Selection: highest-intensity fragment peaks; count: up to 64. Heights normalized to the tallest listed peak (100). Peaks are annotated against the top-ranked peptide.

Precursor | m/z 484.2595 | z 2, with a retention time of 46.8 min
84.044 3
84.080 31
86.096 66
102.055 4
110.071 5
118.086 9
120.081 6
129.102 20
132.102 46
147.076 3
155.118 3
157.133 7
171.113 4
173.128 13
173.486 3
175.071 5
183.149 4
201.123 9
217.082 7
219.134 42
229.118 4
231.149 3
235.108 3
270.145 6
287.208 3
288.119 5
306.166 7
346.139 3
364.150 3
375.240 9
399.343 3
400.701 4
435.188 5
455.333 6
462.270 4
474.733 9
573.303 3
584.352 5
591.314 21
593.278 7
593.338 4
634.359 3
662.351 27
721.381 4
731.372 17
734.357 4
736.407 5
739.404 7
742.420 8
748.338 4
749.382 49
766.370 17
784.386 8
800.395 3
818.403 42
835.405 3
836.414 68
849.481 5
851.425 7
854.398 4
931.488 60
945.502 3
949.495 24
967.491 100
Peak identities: 132.10 [y1]; 219.13 [y2]; 306.17 [y3]; 593.28 [y6]; 375.24 [b3]; 462.27 [b4]; 591.31 [b5]; 662.35 [b6]; 749.38 [b7]; 836.41 [b8]; 201.12 [y2-H2O]; 573.30 [b5-H2O]; 731.37 [b7-H2O]; 818.40 [b8-H2O]; 634.36 [a6]; 147.08 [internal-SS-CO]; 175.07 [internal-SS]; 217.08 [internal-SE]; 235.11 [internal-FS]; 288.12 [internal-SEA]; 346.14 [internal-FSE-H2O]; 364.15 [internal-FSE]; 435.19 [internal-FSEA]; 84.04 [imm. E-H2O]; 84.08 [imm. K-NH3]; 86.10 [imm. L/I]; 102.06 [imm. E]; 120.08 [imm. F]
ID: KVFSEASSL 99%
Molecular formula: C43H70N10O15
Error: +2.3 ppm
Matched intensity: 57%
Bonds covered: 6 of 8
Protein: Myoneurin (MYNN, Q9NPC7)
Observed mass: 966.504 Da

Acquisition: Source organism: Homo sapiens. Sample details: run type: fraction series; strain: SK-N-MC expressing HLA-A*02:01; material: cells; health: Ewing sarcoma; treatment: untreated; extract: HLA class I peptides (bb7.2 immunoprecipitation); fraction: 6. A protease was not used on the sample before the peptides were measured. Run on Orbitrap Fusion.